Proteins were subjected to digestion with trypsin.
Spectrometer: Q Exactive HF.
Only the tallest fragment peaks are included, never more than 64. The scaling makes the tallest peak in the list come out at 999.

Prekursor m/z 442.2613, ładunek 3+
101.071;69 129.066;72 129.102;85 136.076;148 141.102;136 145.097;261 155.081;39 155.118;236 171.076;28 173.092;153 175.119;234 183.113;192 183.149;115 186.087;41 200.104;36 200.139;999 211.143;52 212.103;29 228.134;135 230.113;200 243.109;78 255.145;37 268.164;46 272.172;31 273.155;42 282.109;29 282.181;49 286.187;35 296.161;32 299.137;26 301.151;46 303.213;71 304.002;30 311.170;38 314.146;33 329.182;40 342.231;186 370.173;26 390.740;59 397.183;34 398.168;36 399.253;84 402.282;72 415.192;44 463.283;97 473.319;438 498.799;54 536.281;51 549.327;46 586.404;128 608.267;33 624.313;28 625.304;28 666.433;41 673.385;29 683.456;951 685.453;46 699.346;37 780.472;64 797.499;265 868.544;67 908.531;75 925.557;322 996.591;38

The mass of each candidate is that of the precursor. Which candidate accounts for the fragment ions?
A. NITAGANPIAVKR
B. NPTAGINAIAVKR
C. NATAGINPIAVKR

Final answer: A, NITAGANPIAVKR. A count of matched b and y ions gives 16 for A, 6 for B and 11 for C.

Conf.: almost certain, 99%
Assignments:
| m/z | ion |
|---|---|
| 200.139 | a2 |
| 683.456 | y6 |
| 473.319 | y4 |
| 925.557 | y9 |
| 797.499 | y7 |
| 145.097 | internal TA-CO |
| 175.119 | y1 |
| 230.113 | internal TAG |
| 342.231 | y6²⁺ |
| 173.092 | internal TA |
| 228.134 | b2 |
| 586.404 | y5 |
| 183.149 | internal PI-CO |
| 463.283 | y9²⁺ |
| 399.253 | y7²⁺ |
| 243.109 | internal GAN |
| 908.531 | y9-NH3 |
| 129.066 | internal AG |
| 402.282 | y3 |
| 303.213 | y2 |
| 101.071 | internal AG-CO |
| 780.472 | y7-NH3 |
| 390.740 | y7-NH3²⁺ |
| 498.799 | y10²⁺ |
| 211.143 | internal PI |
| 282.181 | internal PIA |
| 301.151 | internal TAGA |
| 549.327 | y11²⁺ |
| 186.087 | internal AN |
| 666.433 | y6-NH3 |
| 329.182 | b3 |
| 155.081 | internal TA-H2O |
| 311.170 | b3-H2O |
| 996.591 | y10 |
| 200.104 | internal AGA |
| 286.187 | y2-NH3 |
| 314.146 | internal AGAN |
| 212.103 | internal NP |
| 624.313 | b7-H2O |